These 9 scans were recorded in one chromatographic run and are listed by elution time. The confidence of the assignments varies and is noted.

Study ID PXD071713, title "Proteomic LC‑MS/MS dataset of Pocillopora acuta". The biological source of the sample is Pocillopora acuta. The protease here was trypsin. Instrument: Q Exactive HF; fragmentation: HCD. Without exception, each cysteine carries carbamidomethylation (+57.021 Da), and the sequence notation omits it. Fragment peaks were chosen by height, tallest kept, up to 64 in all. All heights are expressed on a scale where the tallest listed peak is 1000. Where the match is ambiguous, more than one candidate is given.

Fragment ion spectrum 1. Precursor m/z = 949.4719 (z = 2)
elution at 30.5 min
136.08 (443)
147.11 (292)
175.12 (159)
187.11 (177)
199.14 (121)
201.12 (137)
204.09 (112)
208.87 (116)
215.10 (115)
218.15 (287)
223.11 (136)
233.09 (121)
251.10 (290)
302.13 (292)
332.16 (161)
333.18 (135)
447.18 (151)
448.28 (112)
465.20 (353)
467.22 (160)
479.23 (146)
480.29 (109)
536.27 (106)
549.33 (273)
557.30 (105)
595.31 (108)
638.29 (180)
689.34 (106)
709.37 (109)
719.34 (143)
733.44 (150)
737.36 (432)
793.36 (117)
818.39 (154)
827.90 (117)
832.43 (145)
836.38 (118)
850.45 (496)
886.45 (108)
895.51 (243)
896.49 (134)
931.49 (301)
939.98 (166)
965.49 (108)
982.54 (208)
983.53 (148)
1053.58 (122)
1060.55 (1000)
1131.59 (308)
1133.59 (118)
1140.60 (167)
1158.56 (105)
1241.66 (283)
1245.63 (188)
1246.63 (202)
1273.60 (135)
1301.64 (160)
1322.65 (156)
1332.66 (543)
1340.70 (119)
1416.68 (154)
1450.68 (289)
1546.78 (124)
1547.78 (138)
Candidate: YSVDVSNAPDDAITTSIK selected as M+2, probability 99%
Peak assignments:
  136.08 Imm-Y
  147.11 y1
  223.11 a2
  233.09 b2-H2O
  251.10 b2
  302.13 int(SVD)
  332.16 b3-H2O
  447.18 b4-H2O
  448.28 y4
  465.20 b4
  549.33 y5
  733.44 y7
  836.38 b8
  1060.55 y10
  1131.59 y11
  1245.63 y12
  1246.63 y12 isotope
  1332.66 y13

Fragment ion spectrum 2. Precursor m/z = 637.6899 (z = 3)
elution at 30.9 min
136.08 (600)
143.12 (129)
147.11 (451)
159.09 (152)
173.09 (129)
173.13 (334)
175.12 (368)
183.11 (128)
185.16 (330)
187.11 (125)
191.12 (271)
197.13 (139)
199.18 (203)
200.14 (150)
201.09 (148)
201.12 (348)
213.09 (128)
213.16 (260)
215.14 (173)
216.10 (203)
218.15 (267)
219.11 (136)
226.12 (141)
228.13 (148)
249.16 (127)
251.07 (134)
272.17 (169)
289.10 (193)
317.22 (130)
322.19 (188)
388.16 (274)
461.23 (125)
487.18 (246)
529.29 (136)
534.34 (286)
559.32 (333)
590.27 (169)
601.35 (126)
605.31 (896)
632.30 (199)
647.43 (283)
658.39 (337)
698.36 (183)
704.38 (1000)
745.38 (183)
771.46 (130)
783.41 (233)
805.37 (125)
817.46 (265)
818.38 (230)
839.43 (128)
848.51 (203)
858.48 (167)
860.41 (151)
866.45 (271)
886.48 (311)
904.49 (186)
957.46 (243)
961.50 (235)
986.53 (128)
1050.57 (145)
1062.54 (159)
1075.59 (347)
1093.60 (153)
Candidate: VLIHAISGGTGSLVCQVAK selected as M+1, probability 99%
Peak assignments:
  147.11 y1
  185.16 a2
  200.14 y2-H2O
  201.12 y2-NH3
  213.16 b2
  216.10 int(GGT)
  218.15 y2
  228.13 int(QV)
  289.10 int(CQ)
  317.22 y3
  322.19 int(IHA)
  388.16 int(VCQ)
  534.34 b5
  605.31 y5
  647.43 b6
  704.38 y6
  817.46 y7
  886.48 y8-H2O
  904.49 y8
  1075.59 b12-H2O
  1093.60 b12

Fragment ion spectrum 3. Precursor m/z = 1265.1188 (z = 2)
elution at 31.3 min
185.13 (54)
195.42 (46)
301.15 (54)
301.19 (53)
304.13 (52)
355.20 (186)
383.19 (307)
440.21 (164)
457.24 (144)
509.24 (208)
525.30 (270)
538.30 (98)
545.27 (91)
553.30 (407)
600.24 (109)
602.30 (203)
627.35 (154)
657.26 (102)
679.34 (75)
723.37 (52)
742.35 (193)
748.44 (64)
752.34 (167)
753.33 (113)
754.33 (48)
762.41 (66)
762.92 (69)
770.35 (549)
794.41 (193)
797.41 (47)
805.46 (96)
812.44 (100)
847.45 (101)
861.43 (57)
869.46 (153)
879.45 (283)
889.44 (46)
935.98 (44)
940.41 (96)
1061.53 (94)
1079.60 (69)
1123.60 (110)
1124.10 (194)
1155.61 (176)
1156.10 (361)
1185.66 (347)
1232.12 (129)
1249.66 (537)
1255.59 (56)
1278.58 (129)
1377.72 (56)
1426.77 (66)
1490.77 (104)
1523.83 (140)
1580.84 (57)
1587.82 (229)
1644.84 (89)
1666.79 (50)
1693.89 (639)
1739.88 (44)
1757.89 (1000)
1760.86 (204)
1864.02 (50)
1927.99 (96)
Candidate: GCP[+15.9949]GP[+15.9949]VGLP[+15.9949]GPP[+15.9949]GAP[+15.9949]GPLGP[+15.9949]VGPM[+15.9949]GPK, probability 15% or GCP[+15.9949]GP[+15.9949]VGLP[+15.9949]GPP[+15.9949]GAP[+15.9949]GP[+15.9949]LGPVGPM[+15.9949]GPK, probability 15%
Positional isomers that this scan does not fully resolve.
Peak assignments, taking the likeliest candidate:
  301.19 y3
  538.30 y6-CH4SO
  545.27 y5
  600.24 b6
  602.30 y6
  657.26 b7
  742.35 a8
  752.34 b8-H2O
  770.35 b8
  940.41 b10
  1278.58 b14

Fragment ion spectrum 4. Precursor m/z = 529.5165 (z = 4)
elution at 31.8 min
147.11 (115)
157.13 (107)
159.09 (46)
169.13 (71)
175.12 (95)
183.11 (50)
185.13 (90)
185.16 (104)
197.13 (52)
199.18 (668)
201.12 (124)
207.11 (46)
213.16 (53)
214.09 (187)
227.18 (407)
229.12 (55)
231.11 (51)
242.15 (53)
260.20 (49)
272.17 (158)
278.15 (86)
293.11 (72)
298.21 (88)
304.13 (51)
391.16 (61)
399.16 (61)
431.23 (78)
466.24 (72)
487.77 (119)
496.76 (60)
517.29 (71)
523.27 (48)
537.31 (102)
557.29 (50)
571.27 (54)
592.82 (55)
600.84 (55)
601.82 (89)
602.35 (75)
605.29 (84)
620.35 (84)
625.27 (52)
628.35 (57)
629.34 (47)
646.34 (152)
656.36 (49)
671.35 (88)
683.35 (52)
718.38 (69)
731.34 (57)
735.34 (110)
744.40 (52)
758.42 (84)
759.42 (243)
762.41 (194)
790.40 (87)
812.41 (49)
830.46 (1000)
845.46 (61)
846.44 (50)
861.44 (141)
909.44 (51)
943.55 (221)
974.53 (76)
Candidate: FQDLSSAYEVLADDEKRK selected as M+1, probability 90%
Peak assignments:
  147.11 y1
  391.16 b3
  431.23 y7²⁺
  487.77 y8²⁺
  537.31 y9²⁺
  592.82 y10-H2O²⁺
  601.82 y10²⁺
  683.35 y11²⁺
  731.34 b7-H2O
  790.40 y6
  861.44 y7
  974.53 y8

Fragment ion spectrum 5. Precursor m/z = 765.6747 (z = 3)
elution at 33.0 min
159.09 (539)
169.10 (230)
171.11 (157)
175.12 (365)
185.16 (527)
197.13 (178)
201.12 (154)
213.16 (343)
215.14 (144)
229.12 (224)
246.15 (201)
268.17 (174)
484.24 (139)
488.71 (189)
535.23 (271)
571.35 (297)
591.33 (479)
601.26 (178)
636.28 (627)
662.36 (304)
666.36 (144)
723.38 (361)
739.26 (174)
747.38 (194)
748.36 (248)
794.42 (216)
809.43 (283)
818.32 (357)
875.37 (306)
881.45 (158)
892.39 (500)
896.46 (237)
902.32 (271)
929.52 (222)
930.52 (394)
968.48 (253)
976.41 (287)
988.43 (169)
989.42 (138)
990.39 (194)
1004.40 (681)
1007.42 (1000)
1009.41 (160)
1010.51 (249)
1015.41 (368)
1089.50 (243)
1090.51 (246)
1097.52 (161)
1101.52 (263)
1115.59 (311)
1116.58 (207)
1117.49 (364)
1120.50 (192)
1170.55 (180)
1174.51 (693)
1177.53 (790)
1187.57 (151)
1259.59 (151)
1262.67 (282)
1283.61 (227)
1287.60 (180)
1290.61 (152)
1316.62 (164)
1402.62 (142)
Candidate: ERWECGWLGIDQQTCEAR selected as M+1, probability 98%
Peak assignments:
  159.09 Imm-W
  171.11 int(LG)
  175.12 y1
  201.12 int(ID-CO)
  229.12 int(ID)
  246.15 y2
  535.23 y4
  601.26 b4
  636.28 y5
  818.32 b6
  875.37 y7-NH3
  892.39 y7
  989.42 y8-H2O
  990.39 y8-NH3
  1004.40 b7
  1007.42 y8
  1089.50 a8
  1117.49 b8
  1120.50 y9
  1174.51 b9
  1177.53 y10
  1259.59 a10
  1287.60 b10
  1290.61 y11
  1402.62 b11

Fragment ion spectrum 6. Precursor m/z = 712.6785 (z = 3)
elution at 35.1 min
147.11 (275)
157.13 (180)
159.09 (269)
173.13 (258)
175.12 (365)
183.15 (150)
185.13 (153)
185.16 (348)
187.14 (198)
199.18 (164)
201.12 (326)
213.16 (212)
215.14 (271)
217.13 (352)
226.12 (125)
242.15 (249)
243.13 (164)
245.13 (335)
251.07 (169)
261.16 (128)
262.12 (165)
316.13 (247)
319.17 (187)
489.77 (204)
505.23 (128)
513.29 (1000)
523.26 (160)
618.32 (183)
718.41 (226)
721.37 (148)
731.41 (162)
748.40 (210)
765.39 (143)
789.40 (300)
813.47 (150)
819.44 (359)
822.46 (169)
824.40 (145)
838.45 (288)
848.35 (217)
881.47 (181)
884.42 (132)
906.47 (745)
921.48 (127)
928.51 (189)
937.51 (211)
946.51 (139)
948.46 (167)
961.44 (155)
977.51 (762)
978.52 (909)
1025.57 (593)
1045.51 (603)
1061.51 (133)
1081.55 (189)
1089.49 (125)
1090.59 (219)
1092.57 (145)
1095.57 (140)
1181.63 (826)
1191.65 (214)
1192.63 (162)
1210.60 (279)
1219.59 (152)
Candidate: FGHAACFGLQPGCLLADGSR selected as M+2, probability 90%
Peak assignments:
  175.12 y1
  245.13 y2-NH3
  319.17 y3
  505.23 y5
  523.26 y10²⁺
  618.32 y6
  731.41 y7
  848.35 b8
  948.46 y9
  961.44 b9
  1045.51 y10
  1089.49 b10

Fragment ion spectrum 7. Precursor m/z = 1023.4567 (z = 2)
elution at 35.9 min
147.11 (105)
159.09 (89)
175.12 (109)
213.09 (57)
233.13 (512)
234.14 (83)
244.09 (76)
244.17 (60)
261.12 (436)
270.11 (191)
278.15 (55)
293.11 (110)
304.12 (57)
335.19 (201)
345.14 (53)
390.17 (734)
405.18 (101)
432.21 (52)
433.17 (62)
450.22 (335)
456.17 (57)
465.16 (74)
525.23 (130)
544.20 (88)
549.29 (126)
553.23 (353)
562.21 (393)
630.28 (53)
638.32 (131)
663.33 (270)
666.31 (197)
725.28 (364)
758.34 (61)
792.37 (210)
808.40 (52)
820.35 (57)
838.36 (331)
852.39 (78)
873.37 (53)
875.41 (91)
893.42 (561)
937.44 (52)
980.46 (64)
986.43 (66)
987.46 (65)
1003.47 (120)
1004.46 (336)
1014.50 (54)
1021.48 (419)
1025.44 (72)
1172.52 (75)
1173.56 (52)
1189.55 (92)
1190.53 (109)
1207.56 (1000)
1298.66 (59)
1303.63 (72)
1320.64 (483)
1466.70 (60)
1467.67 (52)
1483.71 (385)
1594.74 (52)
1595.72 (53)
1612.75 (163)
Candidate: GDPYEYLWQTENVDTSK selected as M+1, probability 99%
Peak assignments:
  147.11 y1
  159.09 Imm-W
  213.09 int(DP)
  233.13 int(PY-CO)
  234.14 y2
  244.09 int(EN)
  261.12 int(PY)
  270.11 b3
  293.11 int(YE)
  335.19 y3
  345.14 int(TEN)
  390.17 int(PYE)
  405.18 a4
  432.21 y4-H2O
  433.17 b4
  450.22 y4
  544.20 b5-H2O
  549.29 y5
  553.23 int(PYEY)
  562.21 b5
  663.33 y6
  666.31 int(PYEYL)
  725.28 b6
  792.37 y7
  820.35 b7-H2O
  838.36 b7
  852.39 int(PYEYLW)
  875.41 y8-H2O
  893.42 y8
  1003.47 y9-H2O
  1004.46 y9-NH3
  1021.48 y9
  1189.55 y10-H2O
  1190.53 y10-NH3
  1207.56 y10
  1303.63 y11-NH3
  1320.64 y11
  1483.71 y12
  1594.74 y13-H2O
  1612.75 y13

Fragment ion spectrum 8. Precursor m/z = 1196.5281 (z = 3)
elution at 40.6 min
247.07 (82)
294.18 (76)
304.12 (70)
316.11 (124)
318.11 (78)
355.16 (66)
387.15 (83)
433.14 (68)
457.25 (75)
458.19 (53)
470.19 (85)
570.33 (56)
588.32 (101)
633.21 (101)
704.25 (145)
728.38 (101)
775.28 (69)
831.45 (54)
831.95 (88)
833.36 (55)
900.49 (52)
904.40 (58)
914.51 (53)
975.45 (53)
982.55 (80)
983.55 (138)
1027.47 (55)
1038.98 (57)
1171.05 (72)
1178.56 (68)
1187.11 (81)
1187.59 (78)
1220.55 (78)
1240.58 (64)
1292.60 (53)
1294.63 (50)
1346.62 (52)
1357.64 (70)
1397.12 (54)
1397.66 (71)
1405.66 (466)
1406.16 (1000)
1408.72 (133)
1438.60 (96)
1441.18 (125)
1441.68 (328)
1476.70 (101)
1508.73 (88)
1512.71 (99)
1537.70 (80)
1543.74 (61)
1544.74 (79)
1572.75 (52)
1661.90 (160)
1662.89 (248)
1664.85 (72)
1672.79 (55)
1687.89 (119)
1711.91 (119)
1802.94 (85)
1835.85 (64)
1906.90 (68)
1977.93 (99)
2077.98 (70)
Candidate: DMADEAAAPEQDTYVAAYEFRPEEEGELYFK selected as M+3, probability 99%
Peak assignments:
  247.07 b2
  294.18 y2
  316.11 int(ADE)
  318.11 b3
  355.16 int(PEQ)
  387.15 int(ADEA)
  433.14 b4
  457.25 y3
  470.19 int(PEQD)
  570.33 y4
  633.21 b6
  704.25 b7
  775.28 b8
  1171.05 y19²⁺
  1240.58 y10
  1292.60 y21²⁺
  1397.12 y23-NH3²⁺
  1405.66 y23²⁺
  1406.16 y23²⁺ isotope
  1441.18 y24²⁺
  1441.68 y24²⁺ isotope
  1476.70 y25²⁺
  1543.74 y12
  1544.74 y12 isotope
  1672.79 y13
  1835.85 y14
  1906.90 y15
  1977.93 y16

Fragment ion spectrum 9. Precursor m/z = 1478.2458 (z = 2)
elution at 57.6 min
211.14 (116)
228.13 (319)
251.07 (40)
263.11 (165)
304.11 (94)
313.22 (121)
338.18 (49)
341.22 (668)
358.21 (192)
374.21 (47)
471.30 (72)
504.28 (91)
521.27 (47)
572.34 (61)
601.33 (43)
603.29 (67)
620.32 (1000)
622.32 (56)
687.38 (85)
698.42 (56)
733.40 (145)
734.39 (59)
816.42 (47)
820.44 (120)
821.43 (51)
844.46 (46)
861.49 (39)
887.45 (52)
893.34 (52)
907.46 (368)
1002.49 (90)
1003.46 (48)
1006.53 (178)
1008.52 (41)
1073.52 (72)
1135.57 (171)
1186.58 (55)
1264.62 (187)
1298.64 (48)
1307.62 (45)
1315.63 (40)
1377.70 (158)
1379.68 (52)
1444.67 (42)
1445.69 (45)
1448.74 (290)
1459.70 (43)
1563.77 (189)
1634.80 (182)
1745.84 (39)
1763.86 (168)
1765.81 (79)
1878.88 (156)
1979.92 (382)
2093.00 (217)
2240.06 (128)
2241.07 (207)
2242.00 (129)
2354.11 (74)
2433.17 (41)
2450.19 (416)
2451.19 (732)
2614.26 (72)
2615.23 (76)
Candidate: NLLYPLFITDEADALEEVSSLPGQYR selected as M+2, probability 99%
Peak assignments:
  211.14 int(PL)
  228.13 b2
  313.22 a3
  338.18 y2
  341.22 b3
  358.21 int(PLF)
  374.21 int(LYP)
  504.28 b4
  572.34 int(PLFIT)
  601.33 b5
  603.29 y5-NH3
  620.32 y5
  687.38 int(PLFITD)
  733.40 y6
  820.44 y7
  844.46 b7-NH3
  861.49 b7
  907.46 y8
  1006.53 y9
  1135.57 y10
  1264.62 y11
  1298.64 y23-NH3²⁺
  1377.70 y12
  1448.74 y13
  1563.77 y14
  1634.80 y15
  1745.84 y16-H2O
  1763.86 y16
  1878.88 y17
  1979.92 y18
  2093.00 y19
  2240.06 y20
  2241.07 y20 isotope
  2433.17 y22-NH3
  2450.19 y22
  2451.19 y22 isotope